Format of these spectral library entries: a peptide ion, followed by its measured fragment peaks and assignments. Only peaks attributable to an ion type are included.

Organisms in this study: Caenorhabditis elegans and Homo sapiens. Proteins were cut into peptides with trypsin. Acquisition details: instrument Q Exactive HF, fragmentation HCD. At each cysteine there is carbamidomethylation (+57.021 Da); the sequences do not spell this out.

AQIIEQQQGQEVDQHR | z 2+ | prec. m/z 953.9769
175.119 26 y1
183.077 16 b2-17
200.103 100 b2
227.176 8 int. II
240.098 12 int. EQ-18
258.109 6 int. EQ
312.179 9 y2
313.187 65 b3
426.273 11 b4
440.237 37 y3
654.330 11 y5
783.377 17 y6
968.455 37 y8
1079.479 13 y9-17
1096.513 24 y9
1207.548 14 y10-17
1224.573 20 y10
1335.604 7 y11-17
1352.630 24 y11
1463.650 6 y12-18
1481.671 40 y12
1594.753 16 y13
1707.858 7 y14
Posterior probability: 99%